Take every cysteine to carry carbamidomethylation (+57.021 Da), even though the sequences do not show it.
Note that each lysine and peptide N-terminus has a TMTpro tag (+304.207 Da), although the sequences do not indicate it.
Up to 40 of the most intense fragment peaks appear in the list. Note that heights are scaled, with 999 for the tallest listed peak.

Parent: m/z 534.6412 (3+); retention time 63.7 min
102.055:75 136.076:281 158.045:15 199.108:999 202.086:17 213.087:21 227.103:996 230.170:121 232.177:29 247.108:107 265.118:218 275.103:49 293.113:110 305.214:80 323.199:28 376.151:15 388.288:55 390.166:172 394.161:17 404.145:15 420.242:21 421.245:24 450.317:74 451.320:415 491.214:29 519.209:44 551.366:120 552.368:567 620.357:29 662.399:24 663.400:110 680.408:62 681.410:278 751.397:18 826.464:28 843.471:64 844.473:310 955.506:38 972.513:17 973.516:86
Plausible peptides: {"DSLMALDTK": "confident"}
Modified residues: only the fixed ones
Chemical formula: C57[13C]14H122N12[15N]4O22S
Precursor error: +1.6 ppm
Matched intensity: 20%
Precursor neutral mass: 1600.902 Da
Identified fragments: 451.320 [y1], 552.368 [y2], 420.242 [b1], 620.357 [b3], 751.397 [b4], 305.214 [intact tag]

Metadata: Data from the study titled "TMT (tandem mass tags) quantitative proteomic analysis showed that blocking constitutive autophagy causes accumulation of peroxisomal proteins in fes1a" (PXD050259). The analysed material came from Arabidopsis thaliana. enzyme=trypsin. Note that the data were acquired on Q Exactive HF with HCD fragmentation.